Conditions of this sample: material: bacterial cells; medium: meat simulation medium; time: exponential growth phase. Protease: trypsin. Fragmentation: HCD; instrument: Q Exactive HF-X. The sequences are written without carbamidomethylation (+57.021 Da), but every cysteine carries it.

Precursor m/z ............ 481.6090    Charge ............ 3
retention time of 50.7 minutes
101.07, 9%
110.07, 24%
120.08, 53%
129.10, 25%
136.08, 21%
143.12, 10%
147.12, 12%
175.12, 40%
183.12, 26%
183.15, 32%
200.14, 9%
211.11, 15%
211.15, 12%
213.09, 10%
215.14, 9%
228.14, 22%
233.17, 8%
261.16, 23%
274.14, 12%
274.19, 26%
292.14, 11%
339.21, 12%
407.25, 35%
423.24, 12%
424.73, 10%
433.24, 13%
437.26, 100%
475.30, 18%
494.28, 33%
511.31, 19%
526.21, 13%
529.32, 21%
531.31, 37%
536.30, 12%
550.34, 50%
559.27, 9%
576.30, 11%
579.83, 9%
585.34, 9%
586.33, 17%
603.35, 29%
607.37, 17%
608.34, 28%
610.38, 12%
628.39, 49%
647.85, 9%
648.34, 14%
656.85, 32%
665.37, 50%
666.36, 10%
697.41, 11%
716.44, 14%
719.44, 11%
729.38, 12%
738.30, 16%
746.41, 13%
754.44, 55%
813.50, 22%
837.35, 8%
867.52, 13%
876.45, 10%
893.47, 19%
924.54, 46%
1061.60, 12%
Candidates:
1) LNGPHGIGFLYVR | very strong
Chemical formula: C68H103N19O16
Matched intensity: 54%
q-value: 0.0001
Residues whose order the peaks leave open: none
Assignments: immonium H 110.07, immonium F 120.08, immonium Y 136.08, y1 175.12, a2 200.14, b2-NH3 211.11, b2 228.14, y2 274.19, internal GPH 292.14, y3 437.26, y9^2 531.31, y4 550.34, b6-NH3 559.27, b6 576.30, y10^2 579.83, y11^2 608.34, y12-NH3^2 656.85, y12^2 665.37, y5 697.41, b8-NH3 729.38, b8 746.41, y6 754.44, y7 867.52, b9-NH3 876.45, b9 893.47, y8 924.54, y9 1061.60
Another precursor seems to contribute: KWLTVPLQTLNK [z=3] - y1 147.12, y2 261.16, y4 475.30, b4 529.32, y5 603.35, b5 628.39, y6 716.44, y7 813.50